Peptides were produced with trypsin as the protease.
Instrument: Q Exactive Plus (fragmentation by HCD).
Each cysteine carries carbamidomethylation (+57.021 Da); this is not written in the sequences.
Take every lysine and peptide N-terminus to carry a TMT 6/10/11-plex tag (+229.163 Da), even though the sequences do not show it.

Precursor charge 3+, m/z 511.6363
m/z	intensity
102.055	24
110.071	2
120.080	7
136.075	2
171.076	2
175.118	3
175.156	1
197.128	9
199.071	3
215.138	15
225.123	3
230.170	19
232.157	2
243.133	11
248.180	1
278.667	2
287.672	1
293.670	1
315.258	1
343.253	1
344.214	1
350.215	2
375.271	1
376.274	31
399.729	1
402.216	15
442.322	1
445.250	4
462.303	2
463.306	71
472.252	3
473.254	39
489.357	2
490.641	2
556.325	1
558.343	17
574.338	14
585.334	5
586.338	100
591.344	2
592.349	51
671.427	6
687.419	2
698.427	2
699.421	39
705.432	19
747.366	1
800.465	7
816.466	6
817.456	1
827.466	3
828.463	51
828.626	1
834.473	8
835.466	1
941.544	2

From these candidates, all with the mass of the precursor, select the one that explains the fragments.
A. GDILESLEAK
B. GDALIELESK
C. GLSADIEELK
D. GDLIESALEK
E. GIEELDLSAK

Best fit: B
b and y ions that find a matching peak: 2 for A, 12 for B, 3 for C, 2 for D and 1 for E.

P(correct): 0.99
Peak labels: 102.06: imm(E), 215.14: int. IE-CO, 225.12: int. IE-H2O, 230.17: whole tag, 232.16: y2++, 243.13: int. IE, 287.67: y3-H2O++, 344.21: y4-H2O++, 376.27: y1, 402.22: b2, 463.31: y2, 473.25: b3, 558.34: a4, 574.34: y3-H2O, 586.34: b4, 592.35: y3, 671.43: a5, 687.42: y4-H2O, 699.42: b5, 705.43: y4, 800.47: a6, 816.47: y5-H2O, 828.46: b6, 834.47: y5, 941.54: b7